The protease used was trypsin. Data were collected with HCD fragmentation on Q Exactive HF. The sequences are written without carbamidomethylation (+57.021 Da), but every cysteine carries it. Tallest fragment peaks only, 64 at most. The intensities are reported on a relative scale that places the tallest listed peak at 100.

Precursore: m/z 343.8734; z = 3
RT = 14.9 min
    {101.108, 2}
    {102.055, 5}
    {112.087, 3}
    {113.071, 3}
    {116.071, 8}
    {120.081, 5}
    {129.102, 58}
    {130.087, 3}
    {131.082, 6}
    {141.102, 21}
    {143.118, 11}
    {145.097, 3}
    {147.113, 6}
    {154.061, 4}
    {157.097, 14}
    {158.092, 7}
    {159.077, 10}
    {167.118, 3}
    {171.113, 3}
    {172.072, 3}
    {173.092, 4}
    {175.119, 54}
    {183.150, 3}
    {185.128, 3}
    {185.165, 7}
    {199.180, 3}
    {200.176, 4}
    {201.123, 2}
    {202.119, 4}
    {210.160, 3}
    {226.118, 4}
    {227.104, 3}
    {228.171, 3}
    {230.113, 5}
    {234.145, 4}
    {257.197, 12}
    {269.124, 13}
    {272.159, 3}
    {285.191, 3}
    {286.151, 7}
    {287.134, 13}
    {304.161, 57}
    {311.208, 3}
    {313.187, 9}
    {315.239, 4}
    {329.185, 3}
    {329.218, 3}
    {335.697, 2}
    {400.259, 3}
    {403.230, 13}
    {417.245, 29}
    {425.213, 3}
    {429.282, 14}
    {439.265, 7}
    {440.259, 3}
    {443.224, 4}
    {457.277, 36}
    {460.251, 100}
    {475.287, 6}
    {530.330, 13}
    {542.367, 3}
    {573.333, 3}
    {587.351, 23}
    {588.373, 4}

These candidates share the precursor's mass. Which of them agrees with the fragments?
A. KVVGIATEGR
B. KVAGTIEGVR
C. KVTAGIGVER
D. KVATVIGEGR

Best fit: C

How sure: high
Peak identities: a1 = 101.108, immonium E = 102.055, immonium R-17 = 112.087, int. GV-28 = 129.102, int. GI-28 = 143.118, int. TA-28 = 145.097, int. GV = 157.097, y1-17 = 158.092, int. GI = 171.113, int. TA = 173.092, y1 = 175.119, a2 = 200.176, int. VT = 201.123, y3^2+ = 202.119, b2-18 = 210.160, b2 = 228.171, int. TAG = 230.113, int. VTA = 272.159, y2-18 = 286.151, y2-17 = 287.134, y2 = 304.161, b3-18 = 311.208, b3 = 329.218, b4 = 400.259, y3 = 403.230, a5 = 429.282, b5-18 = 439.265, y4-17 = 443.224, b5 = 457.277, y4 = 460.251, y5 = 573.333